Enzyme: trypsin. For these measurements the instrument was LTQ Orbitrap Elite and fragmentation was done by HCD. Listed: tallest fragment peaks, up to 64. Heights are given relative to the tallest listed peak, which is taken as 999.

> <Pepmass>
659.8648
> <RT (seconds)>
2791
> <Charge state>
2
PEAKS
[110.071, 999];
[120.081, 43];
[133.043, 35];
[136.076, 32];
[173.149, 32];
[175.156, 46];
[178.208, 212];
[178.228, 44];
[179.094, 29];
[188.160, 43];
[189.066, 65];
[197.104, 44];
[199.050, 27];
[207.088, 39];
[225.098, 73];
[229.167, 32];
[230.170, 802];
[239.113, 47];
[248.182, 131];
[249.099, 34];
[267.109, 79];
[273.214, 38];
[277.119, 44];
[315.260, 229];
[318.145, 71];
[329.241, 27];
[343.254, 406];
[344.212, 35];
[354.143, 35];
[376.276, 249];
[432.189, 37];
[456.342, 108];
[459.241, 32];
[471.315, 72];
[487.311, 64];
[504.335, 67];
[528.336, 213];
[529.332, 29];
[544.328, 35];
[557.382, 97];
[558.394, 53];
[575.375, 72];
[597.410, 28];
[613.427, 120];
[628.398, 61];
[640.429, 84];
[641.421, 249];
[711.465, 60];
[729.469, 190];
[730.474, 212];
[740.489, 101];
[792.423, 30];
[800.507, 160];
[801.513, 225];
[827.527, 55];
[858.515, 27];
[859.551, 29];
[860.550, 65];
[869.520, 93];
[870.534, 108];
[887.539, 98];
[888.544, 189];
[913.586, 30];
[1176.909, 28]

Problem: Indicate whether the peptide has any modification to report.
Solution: Yes (a TMT 6/10/11-plex tag on the N-terminus).

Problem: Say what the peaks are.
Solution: 110.07 H immonium, 120.08 F immonium, 230.17 intact tag, 277.12 y2-18, 315.26 a1, 343.25 b1, 354.14 internal SHE, 432.19 y3, 456.34 b2, 557.38 b3, 640.43 b4-18, 711.47 b5-18, 729.47 b5, 800.51 b6, 887.54 b7

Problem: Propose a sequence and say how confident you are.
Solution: [+229.1629]-ILTTAASHEF (very high)

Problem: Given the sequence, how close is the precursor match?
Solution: Error +1.4 ppm vs. calculated m/z 659.8639.